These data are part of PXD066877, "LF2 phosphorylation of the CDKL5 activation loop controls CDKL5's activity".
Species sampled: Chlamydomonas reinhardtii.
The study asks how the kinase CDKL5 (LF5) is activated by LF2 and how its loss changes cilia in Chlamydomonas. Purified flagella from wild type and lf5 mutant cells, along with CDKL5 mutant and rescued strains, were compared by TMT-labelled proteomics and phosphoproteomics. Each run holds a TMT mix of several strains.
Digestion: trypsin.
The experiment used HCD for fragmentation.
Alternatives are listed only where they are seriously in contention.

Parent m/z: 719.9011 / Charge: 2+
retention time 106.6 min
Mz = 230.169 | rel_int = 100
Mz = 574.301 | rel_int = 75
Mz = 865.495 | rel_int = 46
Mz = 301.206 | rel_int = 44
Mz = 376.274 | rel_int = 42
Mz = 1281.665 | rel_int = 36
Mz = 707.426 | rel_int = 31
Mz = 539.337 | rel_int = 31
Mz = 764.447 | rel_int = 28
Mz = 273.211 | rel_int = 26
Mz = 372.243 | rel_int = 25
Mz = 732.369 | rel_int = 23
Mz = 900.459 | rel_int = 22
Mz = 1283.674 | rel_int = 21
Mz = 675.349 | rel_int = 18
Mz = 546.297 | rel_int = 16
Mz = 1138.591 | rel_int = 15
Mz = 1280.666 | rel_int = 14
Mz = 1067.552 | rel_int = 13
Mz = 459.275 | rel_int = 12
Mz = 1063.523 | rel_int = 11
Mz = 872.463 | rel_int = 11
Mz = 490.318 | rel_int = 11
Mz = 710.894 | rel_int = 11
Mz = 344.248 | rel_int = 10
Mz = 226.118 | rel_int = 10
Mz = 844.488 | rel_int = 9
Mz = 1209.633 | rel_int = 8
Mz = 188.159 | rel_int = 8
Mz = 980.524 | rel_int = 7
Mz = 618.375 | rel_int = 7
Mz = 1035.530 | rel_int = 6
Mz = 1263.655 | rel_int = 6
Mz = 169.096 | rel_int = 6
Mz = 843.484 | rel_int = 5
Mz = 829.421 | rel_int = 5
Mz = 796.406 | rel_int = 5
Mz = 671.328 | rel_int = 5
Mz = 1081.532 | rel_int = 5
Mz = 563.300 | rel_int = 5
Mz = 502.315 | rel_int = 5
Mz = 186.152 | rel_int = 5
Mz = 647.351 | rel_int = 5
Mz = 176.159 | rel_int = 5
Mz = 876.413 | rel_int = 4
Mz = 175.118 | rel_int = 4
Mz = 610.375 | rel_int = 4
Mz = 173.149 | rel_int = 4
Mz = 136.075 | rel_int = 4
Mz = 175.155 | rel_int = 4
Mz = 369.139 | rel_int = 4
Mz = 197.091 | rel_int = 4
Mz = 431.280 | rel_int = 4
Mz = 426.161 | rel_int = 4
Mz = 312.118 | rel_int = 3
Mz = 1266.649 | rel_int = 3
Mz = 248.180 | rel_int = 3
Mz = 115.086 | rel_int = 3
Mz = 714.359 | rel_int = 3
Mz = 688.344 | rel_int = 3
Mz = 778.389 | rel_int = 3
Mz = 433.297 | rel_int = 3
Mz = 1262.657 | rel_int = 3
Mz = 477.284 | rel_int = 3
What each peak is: 376.274: y_1 +K[TMT6plex], 539.337: y_2 +Y, 610.375: y_3 +A, 707.426: y_4 +P, 764.447: y_5 +G, 865.495: y_6 +T, 980.524: y_7 +D, 1067.552: y_8 +S, 1138.591: y_9 +A, 301.206: b_1 +[TMT6plex]-A, 372.243: b_2 +A, 459.275: b_3 +S, 574.301: b_4 +D, 675.349: b_5 +T, 732.369: b_6 +G, 829.421: b_7 +P, 900.459: b_8 +A, 1063.523: b_9 +Y, 714.359: b_6-18, 273.211: a_1, 344.248: a_2, 431.280: a_3, 647.351: a_5, 872.463: a_8, 1035.530: a_9, 710.894: precursor-18(2+), 169.096: internal PA, 226.118: internal GPA, 136.075: immonium Y, 230.169: whole tag
First choice: [TMT6plex]-AASDTGPAYK[TMT6plex], confident
Modifications: a TMT 6/10/11-plex tag on the N-terminus and a TMT 6/10/11-plex tag on K10 | Monoisotopic mass: 1437.7869 Da | Precursor mass error: +0.5 ppm | Matched intensity: 74% | Bond coverage: 9 of 9 | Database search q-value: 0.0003 | Observed mass: 1437.788 Da | Stretches of unproven order: none